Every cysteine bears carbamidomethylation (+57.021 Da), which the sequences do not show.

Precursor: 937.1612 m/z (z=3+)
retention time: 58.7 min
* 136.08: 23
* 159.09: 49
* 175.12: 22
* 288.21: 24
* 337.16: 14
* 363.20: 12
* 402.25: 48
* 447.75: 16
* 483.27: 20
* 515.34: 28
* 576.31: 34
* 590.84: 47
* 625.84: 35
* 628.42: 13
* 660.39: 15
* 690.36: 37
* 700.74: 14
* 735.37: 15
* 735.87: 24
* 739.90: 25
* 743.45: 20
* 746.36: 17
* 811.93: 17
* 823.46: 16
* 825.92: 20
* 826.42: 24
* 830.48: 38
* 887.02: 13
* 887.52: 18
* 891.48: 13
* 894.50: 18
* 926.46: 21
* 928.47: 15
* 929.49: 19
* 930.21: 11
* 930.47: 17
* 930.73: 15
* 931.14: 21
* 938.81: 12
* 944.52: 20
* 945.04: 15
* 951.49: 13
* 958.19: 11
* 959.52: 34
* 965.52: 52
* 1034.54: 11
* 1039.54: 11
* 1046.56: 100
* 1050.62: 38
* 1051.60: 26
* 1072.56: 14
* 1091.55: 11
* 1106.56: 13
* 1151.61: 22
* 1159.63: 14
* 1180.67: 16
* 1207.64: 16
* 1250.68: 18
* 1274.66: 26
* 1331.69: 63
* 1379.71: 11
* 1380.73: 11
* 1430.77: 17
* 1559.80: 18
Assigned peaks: 175.12 = y1, 288.21 = y2, 402.25 = y3, 515.34 = y4, 628.42 = y5, 743.45 = y6, 830.48 = y7, 959.52 = y8, 1046.56 = y9, 1159.63 = y10, 1274.66 = y11, 1331.69 = y12, 1430.77 = y13, 1559.80 = y14, 337.16 = b4, 660.39 = b7, 823.46 = b8, 894.50 = b9, 447.75 = b9++, 965.52 = b10, 483.27 = b10++, 1151.61 = b11, 576.31 = b11++, 1250.68 = b12, 625.84 = b12++, 1379.71 = b13, 690.36 = b13++, 739.90 = b14++, 825.92 = b16++, 1091.55 = b21++, 931.14 = precursor-H2O+++, 136.08 = immonium Y, 159.09 = immonium W, 826.42 = b16++ isotope, 1380.73 = b13 isotope
Sequence: GHAAPILYAAWVEVGDISESDLLNLR (0.99)
Modified residues: none
Molecular formula: C127H197N33O39
Mass error: +6.1 ppm
Backbone bonds with an ion: 20 of 25
Organism: Homo sapiens
Order not shown by the fragments: G1-A4, P5-L7

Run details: Species: Homo sapiens. The protease used was trypsin. The method of fragmentation was HCD.